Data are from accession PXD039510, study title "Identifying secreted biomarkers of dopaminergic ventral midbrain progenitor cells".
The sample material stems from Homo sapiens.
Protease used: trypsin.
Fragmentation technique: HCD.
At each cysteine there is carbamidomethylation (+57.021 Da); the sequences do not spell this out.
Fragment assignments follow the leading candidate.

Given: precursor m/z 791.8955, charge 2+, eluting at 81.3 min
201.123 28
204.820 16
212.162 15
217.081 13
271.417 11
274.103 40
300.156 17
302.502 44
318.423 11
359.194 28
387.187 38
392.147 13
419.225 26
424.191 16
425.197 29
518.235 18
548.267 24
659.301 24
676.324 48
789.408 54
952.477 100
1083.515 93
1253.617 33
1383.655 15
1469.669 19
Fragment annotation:
y4 419.225
y5 548.267
y6 676.324
y7 789.408
y8 952.477
y9 1083.515
y11 1253.617
b2 201.123
b4 387.187
y6-17 659.301
a4 359.194
int. SE 217.081
int. SEG 274.103
int. EGL 300.156
Interpretation: ISEGLMYLQENSAK
Confidence: near certain
Other candidates: n/a
Formula: C68H111N17O24S
Monoisotopic mass: 1581.7709 Da
Share of listed intensity explained: 73%
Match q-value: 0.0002
Source protein: Glypican-2 (GPC2, Q8N158)
Position in protein: 324-337
Species: Homo sapiens
Precursor neutral mass: 1581.776 Da